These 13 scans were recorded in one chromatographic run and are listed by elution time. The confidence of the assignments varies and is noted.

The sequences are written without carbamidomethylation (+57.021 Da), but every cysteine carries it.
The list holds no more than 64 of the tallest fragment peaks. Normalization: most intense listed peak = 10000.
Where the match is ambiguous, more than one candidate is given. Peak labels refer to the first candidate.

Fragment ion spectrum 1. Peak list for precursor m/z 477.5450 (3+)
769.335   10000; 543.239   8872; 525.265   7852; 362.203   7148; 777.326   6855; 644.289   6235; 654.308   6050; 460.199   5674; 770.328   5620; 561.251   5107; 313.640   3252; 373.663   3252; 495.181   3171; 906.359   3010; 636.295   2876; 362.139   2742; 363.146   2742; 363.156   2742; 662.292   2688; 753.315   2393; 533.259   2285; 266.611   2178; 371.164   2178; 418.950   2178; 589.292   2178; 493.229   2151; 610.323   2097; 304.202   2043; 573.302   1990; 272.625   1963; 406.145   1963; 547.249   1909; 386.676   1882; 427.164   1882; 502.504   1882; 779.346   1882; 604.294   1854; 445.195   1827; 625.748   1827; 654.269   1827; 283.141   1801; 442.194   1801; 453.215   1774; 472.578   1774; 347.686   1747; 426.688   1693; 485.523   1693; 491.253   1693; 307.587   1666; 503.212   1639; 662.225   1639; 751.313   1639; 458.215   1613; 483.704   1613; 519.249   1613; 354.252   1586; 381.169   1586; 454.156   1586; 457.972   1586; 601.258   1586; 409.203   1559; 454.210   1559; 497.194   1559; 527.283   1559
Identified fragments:
362.203	y3
426.688	y7-H2O 2+
442.194	b4-H2O
460.199	b4
525.265	y4
533.259	a5
543.239	b5-H2O
561.251	b5
636.295	y5-H2O
644.289	b6-H2O
654.308	y5
662.292	b6
769.335	y6
777.326	b7
906.359	b8
Hits: {"KTDDTTDEYSQK": "99%"}
Bond coverage: 6 of 11 | Residues the ladder does not order: K1-D4, S10-K12

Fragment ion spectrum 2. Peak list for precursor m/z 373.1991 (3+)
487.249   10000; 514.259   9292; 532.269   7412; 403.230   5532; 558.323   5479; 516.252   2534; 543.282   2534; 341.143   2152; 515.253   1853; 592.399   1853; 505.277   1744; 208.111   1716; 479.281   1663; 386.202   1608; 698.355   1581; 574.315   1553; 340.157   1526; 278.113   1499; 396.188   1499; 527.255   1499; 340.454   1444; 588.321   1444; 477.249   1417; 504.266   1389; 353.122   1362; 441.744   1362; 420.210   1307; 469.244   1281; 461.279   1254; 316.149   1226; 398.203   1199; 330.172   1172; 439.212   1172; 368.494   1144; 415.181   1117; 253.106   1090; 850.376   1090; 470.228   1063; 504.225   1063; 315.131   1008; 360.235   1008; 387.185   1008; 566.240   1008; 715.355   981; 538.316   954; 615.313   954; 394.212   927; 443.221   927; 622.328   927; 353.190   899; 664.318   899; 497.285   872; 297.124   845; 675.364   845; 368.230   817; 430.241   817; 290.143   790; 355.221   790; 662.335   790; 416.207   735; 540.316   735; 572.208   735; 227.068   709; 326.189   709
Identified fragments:
315.131	internal ENA
316.149	internal TDV
386.202	y4-NH3
387.185	internal ATDV
403.230	y4
469.244	b5-H2O
470.228	b5-NH3
487.249	b5
514.259	y5-H2O
515.253	y5-NH3
532.269	y5
715.355	b7
Hits: {"KAATDVENAAK": "90%"}
Bond coverage: 3 of 10 | Residues the ladder does not order: K1-D5, N8-K11

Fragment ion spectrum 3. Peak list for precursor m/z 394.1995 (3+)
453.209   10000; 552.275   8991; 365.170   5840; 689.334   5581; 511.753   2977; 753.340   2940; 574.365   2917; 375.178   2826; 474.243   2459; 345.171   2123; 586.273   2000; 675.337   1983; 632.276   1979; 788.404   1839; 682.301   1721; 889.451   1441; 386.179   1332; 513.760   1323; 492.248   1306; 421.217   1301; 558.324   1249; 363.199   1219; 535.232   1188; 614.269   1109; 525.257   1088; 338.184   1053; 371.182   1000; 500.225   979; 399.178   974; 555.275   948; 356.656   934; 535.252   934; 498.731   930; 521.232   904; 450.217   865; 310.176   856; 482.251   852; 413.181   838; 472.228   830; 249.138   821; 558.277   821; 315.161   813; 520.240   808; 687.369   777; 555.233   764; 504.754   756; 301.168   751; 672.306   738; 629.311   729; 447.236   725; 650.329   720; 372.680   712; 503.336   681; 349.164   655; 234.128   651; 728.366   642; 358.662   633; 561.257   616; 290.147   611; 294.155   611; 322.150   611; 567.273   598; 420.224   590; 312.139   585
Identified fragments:
310.176	y2
420.224	y3-H2O
482.251	b5-NH3
498.731	y8 2+
555.275	y9 2+
567.273	y4
682.301	y5
753.340	y6
Hits: {"ALDKADEQYK": "90%"}
Bond coverage: 6 of 9 | Residues the ladder does not order: D3-K4, E7-Q8, Y9-K10

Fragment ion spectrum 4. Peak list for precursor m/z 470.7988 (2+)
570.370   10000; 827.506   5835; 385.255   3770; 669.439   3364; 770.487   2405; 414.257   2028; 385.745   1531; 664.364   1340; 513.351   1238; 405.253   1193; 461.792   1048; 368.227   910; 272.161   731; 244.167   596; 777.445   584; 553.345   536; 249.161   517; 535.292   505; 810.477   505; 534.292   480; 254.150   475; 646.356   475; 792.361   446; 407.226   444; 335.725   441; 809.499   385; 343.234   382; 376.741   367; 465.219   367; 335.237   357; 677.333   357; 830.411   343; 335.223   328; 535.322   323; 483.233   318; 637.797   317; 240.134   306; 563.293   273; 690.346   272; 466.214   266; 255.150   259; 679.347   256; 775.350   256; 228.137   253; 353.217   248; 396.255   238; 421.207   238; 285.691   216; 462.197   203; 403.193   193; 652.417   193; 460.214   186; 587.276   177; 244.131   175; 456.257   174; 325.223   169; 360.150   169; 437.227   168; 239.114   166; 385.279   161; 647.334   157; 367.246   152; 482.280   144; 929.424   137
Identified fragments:
244.167	a3
254.150	b3-H2O
272.161	b3
285.691	y5 2+
335.223	y6 2+
353.217	b4-H2O
367.246	y3-H2O
368.227	y3-NH3
376.741	y7-H2O 2+
385.255	y3
385.745	y7 2+
405.253	y8-H2O 2+
414.257	y8 2+
461.792	prec-H2O 2+
513.351	y4
553.345	y5-NH3
570.370	y5
652.417	y6-NH3
669.439	y6
770.487	y7
809.499	y8-H2O
810.477	y8-NH3
827.506	y8
Hits: {"IGTVGKPIR": "99%"}
Bond coverage: 6 of 8 | Residues the ladder does not order: P7-R9

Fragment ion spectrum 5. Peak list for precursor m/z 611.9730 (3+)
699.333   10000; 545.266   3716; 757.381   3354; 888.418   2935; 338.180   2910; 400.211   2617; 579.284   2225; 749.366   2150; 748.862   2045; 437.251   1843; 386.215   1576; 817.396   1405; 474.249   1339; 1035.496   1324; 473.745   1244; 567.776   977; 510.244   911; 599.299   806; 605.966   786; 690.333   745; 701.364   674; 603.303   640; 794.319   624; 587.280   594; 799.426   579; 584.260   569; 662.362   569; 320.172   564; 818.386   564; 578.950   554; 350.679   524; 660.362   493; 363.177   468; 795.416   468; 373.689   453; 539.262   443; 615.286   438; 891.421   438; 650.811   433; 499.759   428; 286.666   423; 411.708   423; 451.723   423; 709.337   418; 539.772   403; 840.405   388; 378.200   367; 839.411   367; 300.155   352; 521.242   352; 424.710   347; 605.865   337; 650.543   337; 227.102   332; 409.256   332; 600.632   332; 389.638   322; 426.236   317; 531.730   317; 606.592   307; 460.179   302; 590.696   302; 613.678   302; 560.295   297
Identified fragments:
227.102	internal PE
300.155	internal EGI
320.172	b3-H2O
338.180	b3
350.679	y6 2+
363.177	internal PAGH
400.211	b8 2+
409.256	a4
437.251	b4
473.745	b9 2+
474.249	b9 2+ isotope
510.244	internal PAGHF
539.262	b10 2+
545.266	y15 3+
567.776	b11 2+
578.950	y16 3+
603.303	y5
605.966	prec-H2O 3+
615.286	y11 2+
650.811	y12 2+
662.362	b7
690.333	y13-H2O 2+
699.333	y13 2+
709.337	b14 2+
748.862	y14 2+
749.366	y14 2+ isotope
757.381	y7
799.426	b8
817.396	y15 2+
888.418	y8
1035.496	y9
Hits: {"VTHVPAGHFMGPEGIER": "99%"}
Bond coverage: 13 of 16 | Residues the ladder does not order: E13-G14, I15-R17

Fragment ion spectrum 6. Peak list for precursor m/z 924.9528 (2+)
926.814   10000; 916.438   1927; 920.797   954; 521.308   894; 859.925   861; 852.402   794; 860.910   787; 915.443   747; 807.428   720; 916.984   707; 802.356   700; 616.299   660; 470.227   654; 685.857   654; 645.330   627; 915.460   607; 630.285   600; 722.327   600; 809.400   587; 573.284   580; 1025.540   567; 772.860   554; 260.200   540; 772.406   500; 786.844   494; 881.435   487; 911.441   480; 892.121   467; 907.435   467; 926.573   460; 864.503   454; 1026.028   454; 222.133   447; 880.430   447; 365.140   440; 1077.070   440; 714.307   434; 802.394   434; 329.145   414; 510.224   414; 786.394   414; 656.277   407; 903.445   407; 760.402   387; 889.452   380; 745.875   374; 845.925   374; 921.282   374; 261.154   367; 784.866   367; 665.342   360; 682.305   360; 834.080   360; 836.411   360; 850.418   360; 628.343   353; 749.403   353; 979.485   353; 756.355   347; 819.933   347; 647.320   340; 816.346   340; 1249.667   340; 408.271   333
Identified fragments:
260.200	y2
470.227	b4-NH3
521.308	y4
573.284	y9-NH3 2+
616.299	b5
786.844	b13-NH3 2+
802.356	b7
852.402	y14-NH3 2+
860.910	y14 2+
915.443	b8
916.438	prec-NH3 2+
Hits: {"KQETEADLYSYNFLK": "90%"}
Bond coverage: 6 of 14 | Residues the ladder does not order: Q2-E5, A6-D7, Y9-Y11, N12-F13, L14-K15

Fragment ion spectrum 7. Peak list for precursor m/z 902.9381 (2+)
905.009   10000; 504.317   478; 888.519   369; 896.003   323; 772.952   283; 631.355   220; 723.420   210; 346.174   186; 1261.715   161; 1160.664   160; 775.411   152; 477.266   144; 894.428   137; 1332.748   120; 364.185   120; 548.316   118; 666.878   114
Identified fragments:
894.428	prec-NH3 2+
Hits: {"LESFYNIKDFENASK": "60%"}

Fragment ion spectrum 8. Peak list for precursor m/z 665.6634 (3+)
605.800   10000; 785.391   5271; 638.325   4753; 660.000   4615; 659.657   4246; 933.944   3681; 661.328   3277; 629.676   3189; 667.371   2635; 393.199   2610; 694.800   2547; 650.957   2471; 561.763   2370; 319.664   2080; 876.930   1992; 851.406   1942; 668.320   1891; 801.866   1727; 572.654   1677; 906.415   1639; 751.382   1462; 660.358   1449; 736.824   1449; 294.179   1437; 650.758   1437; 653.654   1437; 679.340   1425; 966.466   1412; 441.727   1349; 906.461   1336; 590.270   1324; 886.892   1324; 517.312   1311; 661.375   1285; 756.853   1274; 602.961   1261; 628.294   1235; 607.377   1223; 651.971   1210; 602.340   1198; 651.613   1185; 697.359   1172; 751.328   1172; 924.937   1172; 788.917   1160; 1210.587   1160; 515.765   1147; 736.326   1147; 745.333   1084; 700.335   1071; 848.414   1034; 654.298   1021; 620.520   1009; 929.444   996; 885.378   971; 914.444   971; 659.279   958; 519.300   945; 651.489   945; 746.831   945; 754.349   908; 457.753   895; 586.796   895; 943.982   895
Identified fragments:
294.179	y2
319.664	b6 2+
393.199	b7 2+
441.727	b8 2+
605.800	y10 2+
607.377	y5
628.294	b11-H2O 2+
638.325	b6
659.657	prec-H2O 3+
660.000	prec-NH3 3+
679.340	y11 2+
694.800	b12 2+
736.326	b13-H2O 2+
736.824	b13-NH3 2+
745.333	b13 2+
785.391	b7
801.866	b14 2+
851.406	b15 2+
924.937	b16 2+
933.944	y16 2+
966.466	y8
1210.587	y10
Hits: {"KGVSEHFPFDEDTLVFK": "99%"}
Bond coverage: 10 of 16 | Residues the ladder does not order: G2-H6, D10-D12

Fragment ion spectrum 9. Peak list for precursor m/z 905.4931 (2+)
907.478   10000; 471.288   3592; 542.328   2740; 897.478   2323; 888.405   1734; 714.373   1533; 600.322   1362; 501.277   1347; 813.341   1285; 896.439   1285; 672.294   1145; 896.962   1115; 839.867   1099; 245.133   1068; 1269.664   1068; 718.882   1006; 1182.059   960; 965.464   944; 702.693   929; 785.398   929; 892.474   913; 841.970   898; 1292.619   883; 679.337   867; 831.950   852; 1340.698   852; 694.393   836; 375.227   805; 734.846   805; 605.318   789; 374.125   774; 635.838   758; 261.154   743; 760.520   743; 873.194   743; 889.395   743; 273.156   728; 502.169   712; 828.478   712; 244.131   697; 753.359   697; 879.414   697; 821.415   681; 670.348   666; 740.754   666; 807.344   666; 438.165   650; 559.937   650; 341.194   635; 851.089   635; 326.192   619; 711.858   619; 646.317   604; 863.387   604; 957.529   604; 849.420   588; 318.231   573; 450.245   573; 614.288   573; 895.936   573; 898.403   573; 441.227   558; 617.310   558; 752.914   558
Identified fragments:
244.131	y2-NH3
261.154	y2
471.288	y4
542.328	y5
670.348	b14 2+
714.373	y7
718.882	b15 2+
785.398	b8
Hits: {"KAGDWGGIVVLGDAPINK": "90%"}
Bond coverage: 6 of 17 | Residues the ladder does not order: K1-I8, V9-L11, G12-D13, N17-K18

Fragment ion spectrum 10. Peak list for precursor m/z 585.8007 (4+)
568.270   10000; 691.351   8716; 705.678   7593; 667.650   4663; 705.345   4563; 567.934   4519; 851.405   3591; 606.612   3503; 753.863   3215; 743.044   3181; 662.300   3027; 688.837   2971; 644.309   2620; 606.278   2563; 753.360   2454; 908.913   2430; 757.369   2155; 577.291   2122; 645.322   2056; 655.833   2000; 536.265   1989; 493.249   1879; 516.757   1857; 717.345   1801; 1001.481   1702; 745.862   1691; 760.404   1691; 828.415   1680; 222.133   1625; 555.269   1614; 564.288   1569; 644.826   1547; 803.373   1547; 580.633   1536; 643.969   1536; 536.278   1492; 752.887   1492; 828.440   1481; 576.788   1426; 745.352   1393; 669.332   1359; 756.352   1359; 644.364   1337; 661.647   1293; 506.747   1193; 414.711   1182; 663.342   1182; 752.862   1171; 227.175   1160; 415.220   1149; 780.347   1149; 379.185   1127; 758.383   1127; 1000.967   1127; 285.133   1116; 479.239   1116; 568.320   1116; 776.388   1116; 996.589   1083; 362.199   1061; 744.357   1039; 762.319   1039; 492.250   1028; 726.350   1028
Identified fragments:
227.175	b2
414.711	y7 2+
479.239	y8-H2O 2+
493.249	y4
516.757	y9 2+
567.934	y15 3+
606.278	y16 3+
606.612	y16 3+ isotope
643.969	y17 3+
644.309	y17 3+ isotope
667.650	y18 3+
691.351	y6
705.345	y19 3+
705.678	y19 3+ isotope
743.044	y20 3+
745.352	y13 2+
828.415	y7
851.405	y15 2+
908.913	y16 2+
1000.967	y18 2+
Hits: {"ILLAIDPDKDVDGFHPTNFGR": "99%"}
Bond coverage: 11 of 20 | Residues the ladder does not order: P7-D8, K9-D12, G13-F14, P16-T17, N18-R21

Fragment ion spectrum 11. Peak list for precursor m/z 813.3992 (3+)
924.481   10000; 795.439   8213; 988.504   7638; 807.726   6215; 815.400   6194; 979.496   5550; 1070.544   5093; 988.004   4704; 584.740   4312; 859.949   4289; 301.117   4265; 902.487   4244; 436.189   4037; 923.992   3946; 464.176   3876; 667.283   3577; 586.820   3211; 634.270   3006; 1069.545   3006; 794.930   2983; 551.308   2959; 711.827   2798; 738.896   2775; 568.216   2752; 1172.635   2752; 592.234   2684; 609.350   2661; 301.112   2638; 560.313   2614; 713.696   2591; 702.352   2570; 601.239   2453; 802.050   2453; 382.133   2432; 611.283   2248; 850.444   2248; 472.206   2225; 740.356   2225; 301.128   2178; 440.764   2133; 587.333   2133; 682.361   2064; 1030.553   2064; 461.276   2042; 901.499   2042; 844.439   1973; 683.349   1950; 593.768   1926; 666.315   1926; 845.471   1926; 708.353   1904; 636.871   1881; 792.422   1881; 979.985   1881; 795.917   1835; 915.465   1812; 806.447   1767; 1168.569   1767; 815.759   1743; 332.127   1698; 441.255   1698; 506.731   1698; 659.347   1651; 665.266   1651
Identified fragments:
301.112	b3
464.176	b4
472.206	internal EIND
592.234	b5
794.930	y15 2+
807.726	prec-NH3 3+
850.444	y16-H2O 2+
915.465	y17-NH3 2+
923.992	y17 2+
979.496	y18-NH3 2+
988.004	y18 2+
988.504	y18 2+ isotope
1069.545	y19 2+
Hits: {"DANYQEEINDGPLASVLYGNKK": "60%"}
Looks chimeric with: DHEWVSIEGDVATVGITHFAQK/3 at m/z 813.73, with b3 382.133, b4 568.216, b5 667.283, y11 1172.635

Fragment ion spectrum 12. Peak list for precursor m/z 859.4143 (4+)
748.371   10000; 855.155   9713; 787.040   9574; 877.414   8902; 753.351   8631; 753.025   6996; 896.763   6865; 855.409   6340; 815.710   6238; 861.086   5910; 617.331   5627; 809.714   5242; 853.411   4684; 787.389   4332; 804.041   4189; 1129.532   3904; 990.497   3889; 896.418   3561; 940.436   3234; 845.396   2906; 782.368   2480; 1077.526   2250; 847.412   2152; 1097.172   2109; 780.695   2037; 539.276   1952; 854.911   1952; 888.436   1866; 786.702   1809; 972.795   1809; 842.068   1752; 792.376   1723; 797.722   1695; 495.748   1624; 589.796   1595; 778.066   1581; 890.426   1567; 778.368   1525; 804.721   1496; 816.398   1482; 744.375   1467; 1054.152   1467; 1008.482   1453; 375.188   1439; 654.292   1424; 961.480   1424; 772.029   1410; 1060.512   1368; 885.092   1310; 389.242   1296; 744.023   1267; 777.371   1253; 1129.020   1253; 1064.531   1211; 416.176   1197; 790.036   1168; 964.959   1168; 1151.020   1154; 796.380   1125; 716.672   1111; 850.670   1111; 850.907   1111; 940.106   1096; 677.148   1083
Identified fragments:
389.242	y3
495.748	y8 2+
539.276	y9 2+
589.796	y10 2+
617.331	y5
654.292	b12 2+
748.371	y6
753.025	b20 3+
786.702	b21 3+
815.710	b22 3+
853.411	b23 3+
854.911	prec-H2O 4+
855.155	prec-NH3 4+
855.409	prec-NH3 4+ isotope
877.414	y7
896.418	b24 3+
940.106	b25 3+
940.436	b25 3+ isotope
990.497	y8
1060.512	y9-NH3
1064.531	y18 2+
1077.526	y9
1129.020	b20 2+
Hits: {"KEGFNSEEASEVIHKEIEEATSLEMPMLEK": "90%"}
Bond coverage: 8 of 29 | Residues the ladder does not order: K1-V12, I13-A20, P26-M27, L28-K30

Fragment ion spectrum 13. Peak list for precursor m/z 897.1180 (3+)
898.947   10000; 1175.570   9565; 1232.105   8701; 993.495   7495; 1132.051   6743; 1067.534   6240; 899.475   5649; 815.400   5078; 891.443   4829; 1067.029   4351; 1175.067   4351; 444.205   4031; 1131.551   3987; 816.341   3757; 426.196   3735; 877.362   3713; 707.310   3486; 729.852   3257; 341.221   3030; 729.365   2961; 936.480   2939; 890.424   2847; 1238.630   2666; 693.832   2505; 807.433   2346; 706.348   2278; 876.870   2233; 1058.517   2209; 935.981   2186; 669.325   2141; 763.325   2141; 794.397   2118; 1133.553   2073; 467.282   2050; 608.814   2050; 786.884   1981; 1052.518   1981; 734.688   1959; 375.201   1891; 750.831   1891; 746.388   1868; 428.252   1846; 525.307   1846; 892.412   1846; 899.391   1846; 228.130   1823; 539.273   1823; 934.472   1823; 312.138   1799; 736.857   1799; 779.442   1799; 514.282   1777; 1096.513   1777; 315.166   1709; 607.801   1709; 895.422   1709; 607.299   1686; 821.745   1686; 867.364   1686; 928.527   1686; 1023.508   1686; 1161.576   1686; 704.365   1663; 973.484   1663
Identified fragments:
228.130	b2
315.166	internal NLS
341.221	b3
428.252	b4
444.205	internal NLSE
539.273	b5-H2O
607.299	y10 2+
607.801	y10 2+ isotope
704.365	b6
729.365	y12 2+
779.442	y6
891.443	prec-NH3 3+
935.981	y16 2+
936.480	y16 2+ isotope
993.495	y17 2+
1058.517	y18-NH3 2+
1067.029	y18 2+
1067.534	y9-NH3
1131.551	y19 2+
1132.051	y19 2+ isotope
1175.067	y20 2+
1175.570	y20 2+ isotope
Hits: {"INLSEFDSVINPFEAYAIDKFEK": "90%"}
Bond coverage: 9 of 22 | Residues the ladder does not order: I1-N2, S8-N11, P12-F13, E14-A17, I18-K23

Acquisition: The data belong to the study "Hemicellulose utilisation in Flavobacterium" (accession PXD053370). organism=Flavobacterium sp. F52. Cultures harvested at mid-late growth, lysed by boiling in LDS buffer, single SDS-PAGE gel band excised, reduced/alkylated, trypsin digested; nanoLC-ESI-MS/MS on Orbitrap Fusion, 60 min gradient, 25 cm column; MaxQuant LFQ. Recorded for this sample: strain: DSM2064 (UW101); material: whole cells; medium: minimal A medium with xyloglucan. Enzymatic digestion was performed using trypsin. Instrument of acquisition: Orbitrap Fusion.